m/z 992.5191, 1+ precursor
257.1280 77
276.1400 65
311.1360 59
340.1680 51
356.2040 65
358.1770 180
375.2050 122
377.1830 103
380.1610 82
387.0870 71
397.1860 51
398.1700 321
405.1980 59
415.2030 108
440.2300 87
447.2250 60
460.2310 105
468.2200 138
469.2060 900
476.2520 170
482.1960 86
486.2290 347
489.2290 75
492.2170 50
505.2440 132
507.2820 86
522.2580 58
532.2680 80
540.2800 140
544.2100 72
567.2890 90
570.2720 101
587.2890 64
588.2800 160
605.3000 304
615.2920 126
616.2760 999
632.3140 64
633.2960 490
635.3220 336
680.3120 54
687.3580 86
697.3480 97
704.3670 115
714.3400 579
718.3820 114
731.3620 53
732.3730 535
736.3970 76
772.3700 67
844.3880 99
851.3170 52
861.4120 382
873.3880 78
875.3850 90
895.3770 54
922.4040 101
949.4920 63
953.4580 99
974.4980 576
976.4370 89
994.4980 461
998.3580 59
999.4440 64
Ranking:
1. QQTGAFVEI: 0.99
PTMs: none; Chemical formula: C44H69N11O15; Calculated mass: 991.4975 Da; Error: +14.5 ppm; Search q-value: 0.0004
Fragment ions: 616.28 -> b6-17; 469.21 -> b5-17; 714.34 -> b7-18; 974.50 -> precursor-18; 732.37 -> b7; 633.30 -> b6; 861.41 -> b8; 486.23 -> b5; 635.32 -> y6; 398.17 -> b4-17; 605.30 -> a6; 358.18 -> b3; 468.22 -> b5-18; 615.29 -> b6-18; 375.21 -> int GAFV; 704.37 -> a7; 718.38 -> y7-18; 415.20 -> b4; 377.18 -> int TGAF; 844.39 -> b8-17; 507.28 -> y4; 257.13 -> b2; 736.40 -> y7; 276.14 -> int GAF; 447.23 -> int AFVE; 397.19 -> b4-18

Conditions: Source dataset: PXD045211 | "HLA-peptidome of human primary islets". This sample is of Homo sapiens origin. The sample: material: pancreatic islets; clinical group: non-diabetic donor; treatment: none (untreated); extract: HLA class I-bound peptides (W6/32 immunoprecipitation). Keep in mind that nobody digested this sample with a protease before measuring it. The instrument in this experiment was timsTOF SCP.